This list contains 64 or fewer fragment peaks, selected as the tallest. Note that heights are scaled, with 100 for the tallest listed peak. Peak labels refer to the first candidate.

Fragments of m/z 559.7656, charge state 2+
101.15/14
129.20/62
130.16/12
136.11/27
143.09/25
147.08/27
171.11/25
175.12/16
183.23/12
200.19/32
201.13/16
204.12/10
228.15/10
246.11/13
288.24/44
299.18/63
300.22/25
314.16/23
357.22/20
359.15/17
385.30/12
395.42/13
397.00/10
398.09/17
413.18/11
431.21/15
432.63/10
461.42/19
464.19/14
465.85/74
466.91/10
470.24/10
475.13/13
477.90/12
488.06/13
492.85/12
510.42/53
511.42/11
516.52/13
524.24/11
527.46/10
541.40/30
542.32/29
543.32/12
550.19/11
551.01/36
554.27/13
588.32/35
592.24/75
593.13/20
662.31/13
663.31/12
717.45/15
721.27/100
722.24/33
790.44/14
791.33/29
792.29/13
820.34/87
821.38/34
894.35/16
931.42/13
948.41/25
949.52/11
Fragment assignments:
175.12 → y1 +R
464.19 → y3 +C(cam)E
592.24 → y5 +GA
721.27 → y6 +E
820.34 → y7 +V
948.41 → y8 +Q
510.42 → y9 2+ +A
171.11 → b2 +VA
299.18 → b3 +Q
398.09 → b4 +V
931.42 → y8-NH3
143.09 → a2
551.01 → p-H2O 2+
593.13 → y5 13C
722.24 → y6 13C
821.38 → y7 13C
949.52 → y8 13C
Peptide call: VAQVEGAC(cam)ER
Match probability: 0.99
PTMs: carbamidomethylation on C8
Molecular formula: C44H75N15O17S
Theoretical neutral mass: 1117.5186 Da
Precursor error: -1.8 ppm
Matched intensity: 42%
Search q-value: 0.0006
Organism: Mus musculus

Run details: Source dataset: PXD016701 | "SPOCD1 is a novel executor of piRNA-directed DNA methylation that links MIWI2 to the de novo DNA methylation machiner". Organism(s): Mus musculus. The study asks how the piRNA-guided protein MIWI2 directs de novo DNA methylation of young transposable elements in male foetal germ cells. Anti-HA affinity purifications from foetal testes of mice carrying HA-tagged SPOCD1 were compared with the same purification from wild-type testes to find SPOCD1-associated proteins, with lysates treated with benzonase. Experimental condition: material: foetal testis; time: embryonic day 16.5; genotype: wild type; treatment: benzonase; extract: anti-HA immunoprecipitation. Protein cleavage by trypsin. Data were collected with HCD fragmentation on Orbitrap Fusion Lumos. Expect fragment mass errors of up to 0.5 m/z.